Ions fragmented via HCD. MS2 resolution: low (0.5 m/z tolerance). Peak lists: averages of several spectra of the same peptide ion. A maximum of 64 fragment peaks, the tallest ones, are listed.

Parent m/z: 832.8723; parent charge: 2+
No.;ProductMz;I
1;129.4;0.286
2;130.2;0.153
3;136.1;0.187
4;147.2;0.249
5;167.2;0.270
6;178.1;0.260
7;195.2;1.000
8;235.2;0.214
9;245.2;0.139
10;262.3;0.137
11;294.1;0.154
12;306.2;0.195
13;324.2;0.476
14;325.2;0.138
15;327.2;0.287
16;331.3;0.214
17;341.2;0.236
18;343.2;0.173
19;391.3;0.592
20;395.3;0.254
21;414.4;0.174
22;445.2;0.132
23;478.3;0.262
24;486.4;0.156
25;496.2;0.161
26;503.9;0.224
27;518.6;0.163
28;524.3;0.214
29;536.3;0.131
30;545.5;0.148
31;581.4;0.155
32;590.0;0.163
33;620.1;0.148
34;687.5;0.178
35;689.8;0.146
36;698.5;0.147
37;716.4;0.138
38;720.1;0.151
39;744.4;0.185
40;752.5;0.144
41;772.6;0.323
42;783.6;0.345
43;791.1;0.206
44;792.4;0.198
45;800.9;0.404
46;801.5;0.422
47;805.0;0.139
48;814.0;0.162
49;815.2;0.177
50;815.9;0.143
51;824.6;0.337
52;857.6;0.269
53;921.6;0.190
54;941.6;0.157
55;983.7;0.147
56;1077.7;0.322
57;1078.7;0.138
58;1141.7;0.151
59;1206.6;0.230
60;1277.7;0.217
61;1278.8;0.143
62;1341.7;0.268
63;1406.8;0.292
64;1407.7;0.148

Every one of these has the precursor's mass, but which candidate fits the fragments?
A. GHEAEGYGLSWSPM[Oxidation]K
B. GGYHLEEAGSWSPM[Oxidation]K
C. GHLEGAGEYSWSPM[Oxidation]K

GHEAEGYGLSWSPM[Oxidation]K (A). In terms of matched b and y ions, the counts are 14 for A, 5 for B and 5 for C.

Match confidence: high, 99%
Marked peaks:
- y1 +K, 147.2
- y2 +M[Oxidation], 294.1
- y3 +P, 391.3
- y4 +S, 478.3
- y8, 921.6
- y10 +GY, 1141.7
- y12 +AE, 1341.7
- b2 +GH, 195.2
- b3 +E, 324.2
- b4 +A, 395.3
- b5 +E, 524.3
- b6 +G, 581.4
- b7 +Y, 744.4
- b8 +G, 801.5
- y1-NH3, 130.2
- b3-H2O, 306.2
- a2, 167.2
- a7, 716.4
- Imm-Y, 136.1